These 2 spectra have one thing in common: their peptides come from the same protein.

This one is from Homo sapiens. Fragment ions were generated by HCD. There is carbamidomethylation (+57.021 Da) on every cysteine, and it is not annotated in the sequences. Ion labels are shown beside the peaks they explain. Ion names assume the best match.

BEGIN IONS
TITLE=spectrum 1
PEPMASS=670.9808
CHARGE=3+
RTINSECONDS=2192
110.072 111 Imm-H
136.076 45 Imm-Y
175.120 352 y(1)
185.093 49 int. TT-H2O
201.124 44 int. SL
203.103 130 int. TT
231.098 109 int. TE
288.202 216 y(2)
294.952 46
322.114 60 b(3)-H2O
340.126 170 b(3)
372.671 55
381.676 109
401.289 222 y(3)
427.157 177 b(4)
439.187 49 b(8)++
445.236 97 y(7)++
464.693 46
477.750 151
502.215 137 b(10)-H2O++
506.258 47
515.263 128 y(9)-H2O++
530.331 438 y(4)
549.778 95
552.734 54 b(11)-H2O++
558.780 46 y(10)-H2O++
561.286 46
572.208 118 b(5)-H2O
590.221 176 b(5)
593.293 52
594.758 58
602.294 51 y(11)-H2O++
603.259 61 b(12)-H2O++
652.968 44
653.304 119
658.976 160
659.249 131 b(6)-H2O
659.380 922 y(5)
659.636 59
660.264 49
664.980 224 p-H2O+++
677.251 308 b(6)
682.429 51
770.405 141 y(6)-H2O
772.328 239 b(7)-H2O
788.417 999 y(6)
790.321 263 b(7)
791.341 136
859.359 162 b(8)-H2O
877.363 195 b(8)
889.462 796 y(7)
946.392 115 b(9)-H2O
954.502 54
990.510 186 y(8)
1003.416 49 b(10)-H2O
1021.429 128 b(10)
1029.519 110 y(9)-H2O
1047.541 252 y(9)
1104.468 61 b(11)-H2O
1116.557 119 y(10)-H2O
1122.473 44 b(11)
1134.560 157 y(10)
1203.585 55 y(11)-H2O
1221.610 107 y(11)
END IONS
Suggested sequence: SDHSYSLSSGTTEEELLR
How sure: very high, 99%

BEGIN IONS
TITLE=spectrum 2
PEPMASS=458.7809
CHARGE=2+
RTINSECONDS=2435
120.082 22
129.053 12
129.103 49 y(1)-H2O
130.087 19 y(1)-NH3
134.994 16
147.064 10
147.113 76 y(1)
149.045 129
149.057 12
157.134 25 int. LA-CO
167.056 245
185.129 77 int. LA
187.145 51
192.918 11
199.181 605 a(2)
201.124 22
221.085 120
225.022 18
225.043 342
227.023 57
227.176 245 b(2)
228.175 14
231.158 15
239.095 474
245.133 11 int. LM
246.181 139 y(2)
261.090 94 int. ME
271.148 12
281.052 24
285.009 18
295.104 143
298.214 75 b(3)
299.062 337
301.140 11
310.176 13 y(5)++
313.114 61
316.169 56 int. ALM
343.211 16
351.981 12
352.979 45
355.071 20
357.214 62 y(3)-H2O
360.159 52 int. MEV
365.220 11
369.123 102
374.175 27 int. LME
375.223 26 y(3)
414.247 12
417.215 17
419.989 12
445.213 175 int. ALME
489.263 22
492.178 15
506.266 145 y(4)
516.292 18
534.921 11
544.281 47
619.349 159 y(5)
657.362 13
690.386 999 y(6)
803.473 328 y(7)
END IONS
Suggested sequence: ILALMEVK
How sure: very high, 99%

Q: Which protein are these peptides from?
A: THAP domain-containing protein 11 (THAP11, Q96EK4).

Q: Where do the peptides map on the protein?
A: SDHSYSLSSGTTEEELLR (242-259), ILALMEVK (267-274).

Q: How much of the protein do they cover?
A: 26 of 314 residues; coverage 8%.